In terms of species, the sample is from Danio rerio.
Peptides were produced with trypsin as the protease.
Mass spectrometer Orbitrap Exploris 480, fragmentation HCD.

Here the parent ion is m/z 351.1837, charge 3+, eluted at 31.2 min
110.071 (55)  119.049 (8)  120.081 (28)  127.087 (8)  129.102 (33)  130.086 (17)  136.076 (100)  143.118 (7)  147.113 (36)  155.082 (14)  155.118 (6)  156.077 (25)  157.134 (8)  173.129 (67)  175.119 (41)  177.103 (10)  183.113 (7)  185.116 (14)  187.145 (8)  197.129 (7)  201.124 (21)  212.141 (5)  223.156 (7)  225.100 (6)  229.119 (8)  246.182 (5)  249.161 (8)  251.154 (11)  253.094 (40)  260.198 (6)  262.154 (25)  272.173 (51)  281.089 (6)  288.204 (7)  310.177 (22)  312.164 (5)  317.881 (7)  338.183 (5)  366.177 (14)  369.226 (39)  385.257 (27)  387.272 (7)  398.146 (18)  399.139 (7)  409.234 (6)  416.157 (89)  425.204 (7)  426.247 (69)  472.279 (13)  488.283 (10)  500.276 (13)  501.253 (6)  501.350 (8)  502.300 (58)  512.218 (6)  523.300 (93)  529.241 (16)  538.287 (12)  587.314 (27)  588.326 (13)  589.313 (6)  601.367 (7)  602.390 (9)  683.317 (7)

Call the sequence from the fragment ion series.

Neutral precursor mass: 1050.529 Da, from m/z 351.1837 at charge 3+.

y series, C-terminal residue first, counted from water plus a proton (19.018):
y1 175.119: +156.101 = R
y2 272.173: +97.054 = P
y3 369.226: +97.053 = P
y4 426.247: +57.021 = G
y5 523.300: +97.053 = P
Delta (MH+ - last y): 528.24 = an unread stretch

b-ion ladder, read starting at the N-terminus, from a single proton (1.007):
b ion 416.157: +415.150 = an unread stretch
b ion 529.241: +113.084 = L/I
b ion 683.317: +154.076 = perhaps G + P (order unknown)
Remaining mass between the last b ion and MH+ - H2O: 350.21 = an unread stretch

From these steps alone: [gap 415.150]LPGPPR. Leu and Ile weigh the same, so both are written L.

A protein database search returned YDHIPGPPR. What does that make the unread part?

- YDH: calculated 415.149, observed 415.150
Total: 1050.525 Da calculated, 1050.529 Da from the precursor.

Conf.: near certain
What each peak is:
175.119  y1
272.173  y2
369.226  y3
185.116  y3++
426.247  y4
523.300  y5
262.154  y5++
416.157  b3
529.241  b4
683.317  b6
398.146  b3-H2O
127.087  internal-PG-CO
155.082  internal-PG
225.100  internal-DH-CO
253.094  internal-DH
366.177  internal-DHI
110.071  immonium H
136.076  immonium Y